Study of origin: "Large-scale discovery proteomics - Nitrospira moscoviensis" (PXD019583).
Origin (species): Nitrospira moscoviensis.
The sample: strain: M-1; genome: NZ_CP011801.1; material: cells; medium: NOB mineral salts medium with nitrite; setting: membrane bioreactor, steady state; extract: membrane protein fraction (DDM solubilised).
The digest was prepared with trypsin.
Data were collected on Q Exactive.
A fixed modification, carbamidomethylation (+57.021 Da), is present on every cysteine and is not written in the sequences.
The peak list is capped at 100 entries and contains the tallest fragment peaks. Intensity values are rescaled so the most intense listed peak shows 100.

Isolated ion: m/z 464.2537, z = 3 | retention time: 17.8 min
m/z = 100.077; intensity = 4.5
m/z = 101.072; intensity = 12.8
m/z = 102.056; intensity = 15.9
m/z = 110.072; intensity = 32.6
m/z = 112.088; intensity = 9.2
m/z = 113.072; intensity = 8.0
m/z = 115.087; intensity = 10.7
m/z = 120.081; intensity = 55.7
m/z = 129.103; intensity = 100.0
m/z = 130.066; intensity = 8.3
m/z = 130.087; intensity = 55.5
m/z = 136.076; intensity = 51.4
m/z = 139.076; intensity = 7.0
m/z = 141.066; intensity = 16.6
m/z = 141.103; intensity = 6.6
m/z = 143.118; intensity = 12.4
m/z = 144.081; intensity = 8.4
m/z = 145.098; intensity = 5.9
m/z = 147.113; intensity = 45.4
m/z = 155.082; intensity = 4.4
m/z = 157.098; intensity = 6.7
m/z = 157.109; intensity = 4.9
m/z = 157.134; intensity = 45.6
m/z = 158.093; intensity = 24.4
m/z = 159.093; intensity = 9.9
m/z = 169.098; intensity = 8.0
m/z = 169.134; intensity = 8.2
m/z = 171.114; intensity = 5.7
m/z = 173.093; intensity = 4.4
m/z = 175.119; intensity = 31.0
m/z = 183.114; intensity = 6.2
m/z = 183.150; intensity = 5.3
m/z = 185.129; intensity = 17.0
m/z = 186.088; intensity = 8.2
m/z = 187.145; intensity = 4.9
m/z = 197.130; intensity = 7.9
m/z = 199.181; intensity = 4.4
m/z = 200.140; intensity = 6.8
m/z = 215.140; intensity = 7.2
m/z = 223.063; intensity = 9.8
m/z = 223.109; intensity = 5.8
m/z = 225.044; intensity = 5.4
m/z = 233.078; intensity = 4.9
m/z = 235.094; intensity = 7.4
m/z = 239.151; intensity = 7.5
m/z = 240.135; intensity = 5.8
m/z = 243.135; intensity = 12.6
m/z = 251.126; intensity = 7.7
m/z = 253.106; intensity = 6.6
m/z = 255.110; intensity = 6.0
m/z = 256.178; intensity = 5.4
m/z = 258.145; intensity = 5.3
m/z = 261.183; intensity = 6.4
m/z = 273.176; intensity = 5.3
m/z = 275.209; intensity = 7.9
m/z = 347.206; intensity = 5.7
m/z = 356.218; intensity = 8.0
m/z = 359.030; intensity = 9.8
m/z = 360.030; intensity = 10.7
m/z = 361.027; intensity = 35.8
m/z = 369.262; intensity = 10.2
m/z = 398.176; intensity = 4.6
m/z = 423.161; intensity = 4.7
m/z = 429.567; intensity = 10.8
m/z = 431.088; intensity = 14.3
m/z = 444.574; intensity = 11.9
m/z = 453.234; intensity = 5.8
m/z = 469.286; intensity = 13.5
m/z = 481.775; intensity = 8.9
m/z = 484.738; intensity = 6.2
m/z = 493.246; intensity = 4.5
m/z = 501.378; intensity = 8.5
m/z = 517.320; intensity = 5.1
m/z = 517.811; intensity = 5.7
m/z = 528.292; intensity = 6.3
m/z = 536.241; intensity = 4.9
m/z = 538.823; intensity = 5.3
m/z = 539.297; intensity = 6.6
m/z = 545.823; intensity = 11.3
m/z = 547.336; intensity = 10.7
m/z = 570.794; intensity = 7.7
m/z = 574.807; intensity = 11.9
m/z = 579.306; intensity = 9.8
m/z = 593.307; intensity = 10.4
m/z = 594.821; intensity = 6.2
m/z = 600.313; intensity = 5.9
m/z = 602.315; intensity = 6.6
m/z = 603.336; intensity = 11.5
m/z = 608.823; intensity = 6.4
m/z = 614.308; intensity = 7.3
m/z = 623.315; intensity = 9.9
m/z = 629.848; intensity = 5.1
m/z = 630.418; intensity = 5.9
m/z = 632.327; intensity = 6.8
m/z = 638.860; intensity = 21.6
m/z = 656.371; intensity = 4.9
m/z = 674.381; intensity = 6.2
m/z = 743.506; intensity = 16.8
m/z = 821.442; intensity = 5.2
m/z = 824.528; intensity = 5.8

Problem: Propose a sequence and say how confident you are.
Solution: NADRLFERLEK
Assignment confidence: 99%

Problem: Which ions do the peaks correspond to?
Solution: 129.103 y1-H2O | 120.081 Imm-F | 130.087 y1-NH3 | 147.113 y1 | 158.093 a2 | 638.860 y10^2 | 102.056 Imm-E | 603.336 y9^2 | 545.823 y8^2 | 112.088 Imm-R-NH3 | 130.066 y2-NH3^2 | 186.088 b2 | 614.308 b10-NH3^2 | 674.381 y5 | 594.821 y9-NH3^2 | 258.145 y2-H2O | 273.176 y4^2 | 821.442 y6 | 629.848 y10-H2O^2 | 656.371 y5-H2O | 493.246 b8-NH3^2

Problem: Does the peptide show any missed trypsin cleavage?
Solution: Yes, 2: after R4 and R8.

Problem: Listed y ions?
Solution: y1, y4, y5, y6, y8, y9 and y10.